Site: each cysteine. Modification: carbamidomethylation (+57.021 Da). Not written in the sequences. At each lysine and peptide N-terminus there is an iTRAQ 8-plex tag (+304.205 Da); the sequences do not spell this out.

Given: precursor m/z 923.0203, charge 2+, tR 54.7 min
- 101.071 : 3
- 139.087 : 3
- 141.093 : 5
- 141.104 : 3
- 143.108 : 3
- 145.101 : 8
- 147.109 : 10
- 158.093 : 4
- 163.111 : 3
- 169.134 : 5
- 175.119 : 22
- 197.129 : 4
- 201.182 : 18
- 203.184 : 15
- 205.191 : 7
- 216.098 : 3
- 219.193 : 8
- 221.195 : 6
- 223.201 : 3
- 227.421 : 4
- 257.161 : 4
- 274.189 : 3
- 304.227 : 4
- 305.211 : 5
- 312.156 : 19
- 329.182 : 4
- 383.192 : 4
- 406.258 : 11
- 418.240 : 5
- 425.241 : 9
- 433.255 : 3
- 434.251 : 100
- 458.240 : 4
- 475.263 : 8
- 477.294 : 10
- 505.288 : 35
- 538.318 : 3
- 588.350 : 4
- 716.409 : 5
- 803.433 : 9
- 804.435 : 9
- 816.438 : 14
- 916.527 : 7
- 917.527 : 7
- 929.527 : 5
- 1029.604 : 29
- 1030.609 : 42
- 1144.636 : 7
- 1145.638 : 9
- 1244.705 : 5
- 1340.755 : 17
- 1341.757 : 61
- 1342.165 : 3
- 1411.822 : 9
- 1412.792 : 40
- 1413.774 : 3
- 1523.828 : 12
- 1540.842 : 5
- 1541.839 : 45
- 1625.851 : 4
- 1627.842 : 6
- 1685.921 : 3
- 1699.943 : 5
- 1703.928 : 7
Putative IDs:
- EAPVDLLSQIGGSVR | 0.99
Formula: C73[13C]7H137N22[15N]O26
Monoisotopic mass: 1844.0310 Da
Precursor error: -2.7 ppm
Organism: Capra hircus
Measured neutral mass: 1844.026 Da
Order taken from the database: P3-V4, G12-S13
Explained peaks: {"101.071": "immonium Q", "158.093": "y1-17", "169.134": "internal-PV-28", "175.119": "y1", "197.129": "internal-PV", "216.098": "internal-SQ", "257.161": "y2-17", "274.189": "y2", "305.211": "whole tag", "312.156": "internal-PVD", "329.182": "internal-LSQ", "383.192": "internal-APVD", "406.258": "a1", "418.240": "y4", "425.241": "internal-PVDL", "434.251": "b1", "458.240": "y5-17", "475.263": "y5", "477.294": "a2", "505.288": "b2", "588.350": "y6", "716.409": "y7", "803.433": "y8", "804.435": "y8 M+1", "816.438": "b5", "916.527": "y9", "917.527": "y9 M+1", "929.527": "b6", "1029.604": "y10", "1144.636": "y11", "1145.638": "y11 M+1", "1340.755": "y13"}

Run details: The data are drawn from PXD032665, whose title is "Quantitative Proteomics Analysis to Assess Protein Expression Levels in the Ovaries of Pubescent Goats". The biological material was derived from Capra hircus. Conditions of this sample: strain: Anhui white goat; material: ovary; itraq mix: prepubertal and pubertal ovaries. The proteins underwent trypsin digestion. The peptides were measured on Q Exactive HF.